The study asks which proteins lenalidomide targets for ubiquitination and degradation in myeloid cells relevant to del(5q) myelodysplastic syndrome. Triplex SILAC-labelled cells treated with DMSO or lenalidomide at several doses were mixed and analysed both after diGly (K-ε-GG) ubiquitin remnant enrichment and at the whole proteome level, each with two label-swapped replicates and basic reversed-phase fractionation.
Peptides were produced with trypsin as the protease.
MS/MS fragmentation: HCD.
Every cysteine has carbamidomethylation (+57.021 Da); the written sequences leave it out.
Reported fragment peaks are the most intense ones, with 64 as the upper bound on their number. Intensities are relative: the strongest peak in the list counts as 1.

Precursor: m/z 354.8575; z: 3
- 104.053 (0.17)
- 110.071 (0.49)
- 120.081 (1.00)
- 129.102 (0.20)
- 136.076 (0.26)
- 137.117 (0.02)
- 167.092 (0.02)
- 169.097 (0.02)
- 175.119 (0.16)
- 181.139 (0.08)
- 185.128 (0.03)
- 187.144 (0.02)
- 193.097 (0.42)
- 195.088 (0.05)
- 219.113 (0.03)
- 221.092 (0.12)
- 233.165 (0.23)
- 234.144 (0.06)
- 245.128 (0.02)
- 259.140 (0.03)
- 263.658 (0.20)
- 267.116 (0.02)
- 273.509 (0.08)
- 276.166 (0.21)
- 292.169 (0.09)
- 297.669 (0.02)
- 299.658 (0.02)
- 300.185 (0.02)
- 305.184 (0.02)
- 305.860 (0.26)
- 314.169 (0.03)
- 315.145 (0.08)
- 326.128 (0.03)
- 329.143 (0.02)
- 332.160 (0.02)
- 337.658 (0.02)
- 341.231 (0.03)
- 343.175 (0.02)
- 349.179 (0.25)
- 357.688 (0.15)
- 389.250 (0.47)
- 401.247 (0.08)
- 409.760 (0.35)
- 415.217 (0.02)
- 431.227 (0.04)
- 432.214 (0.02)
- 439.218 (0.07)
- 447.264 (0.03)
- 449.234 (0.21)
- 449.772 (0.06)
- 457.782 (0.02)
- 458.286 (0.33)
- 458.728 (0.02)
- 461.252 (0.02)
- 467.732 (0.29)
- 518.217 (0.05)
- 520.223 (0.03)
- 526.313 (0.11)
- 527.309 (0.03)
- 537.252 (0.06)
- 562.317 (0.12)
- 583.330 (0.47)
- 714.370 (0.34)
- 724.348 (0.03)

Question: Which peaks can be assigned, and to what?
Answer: 110.071 is imm H, 583.330 is y5, 389.250 is y3, 193.097 is int. GY-CO, 714.370 is y6, 467.732 is y8²⁺, 136.076 is imm Y, 349.179 is prec-NH3³⁺, 276.166 is y2, 263.658 is y4²⁺, 104.053 is imm M, 175.119 is y1, 357.688 is y6²⁺, 221.092 is int. GY, 526.313 is y4, 292.169 is y5²⁺, 439.218 is y7²⁺, 537.252 is b5, 195.088 is int. GH, 326.128 is int. MGH, 259.140 is y2-NH3, 520.223 is b5-NH3, 329.143 is b6-NH3²⁺, 169.097 is b2-NH3, 167.092 is int. GH-CO, 332.160 is b3-NH3, 458.728 is y8-H2O²⁺, 337.658 is b6²⁺

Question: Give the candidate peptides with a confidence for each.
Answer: KGYMGHLTR
Posterior probability: 0.99
Runners-up: n/a

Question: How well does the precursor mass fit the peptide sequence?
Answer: Referenced to the computed m/z of 354.8553, the error is +6.2 ppm.

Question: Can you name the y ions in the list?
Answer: y1, y2, y3, y4, y5, y6, y7 and y8.